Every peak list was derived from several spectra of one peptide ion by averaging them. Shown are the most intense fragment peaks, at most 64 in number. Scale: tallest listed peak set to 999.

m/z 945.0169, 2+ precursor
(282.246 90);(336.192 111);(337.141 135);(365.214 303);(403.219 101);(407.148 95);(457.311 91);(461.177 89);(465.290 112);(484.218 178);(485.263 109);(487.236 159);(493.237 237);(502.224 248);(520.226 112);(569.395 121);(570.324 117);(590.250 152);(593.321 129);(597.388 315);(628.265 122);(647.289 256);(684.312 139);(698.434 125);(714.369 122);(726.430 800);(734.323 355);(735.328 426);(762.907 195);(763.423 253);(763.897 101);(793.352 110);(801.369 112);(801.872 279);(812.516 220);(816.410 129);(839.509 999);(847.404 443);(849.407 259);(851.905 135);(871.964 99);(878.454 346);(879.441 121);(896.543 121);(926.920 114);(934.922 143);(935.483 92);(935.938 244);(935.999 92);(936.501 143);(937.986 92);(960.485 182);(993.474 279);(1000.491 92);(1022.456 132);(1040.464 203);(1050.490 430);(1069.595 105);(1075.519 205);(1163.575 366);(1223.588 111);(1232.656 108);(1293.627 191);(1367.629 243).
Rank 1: KLELLEIGDDGIEVFAK
Certainty: firm, 99%
PTMs: none
Chemical formula: C86H141N19O28
Calculated monoisotopic mass: 1888.0193 Da
Matched intensity: 40%
Bonds covered: 9 of 16
Order not shown by the fragments: K1-L5, G11-I12, E13-V14, F15-A16
Peak assignments: y3 = 365.214; y5 = 593.321; y7 = 763.423; y8 = 878.454; y9 = 993.474; y10 = 1050.490; y11 = 1163.575; b5 = 597.388; b6 = 726.430; b7 = 839.509; b8 = 896.543; b14^2 = 762.907; b16^2 = 871.964; a5 = 569.395; a6 = 698.434; precursor-H2O^2 = 935.999; precursor-NH3^2 = 936.501

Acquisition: Derived from Zea mays. Fragmentation type: CID.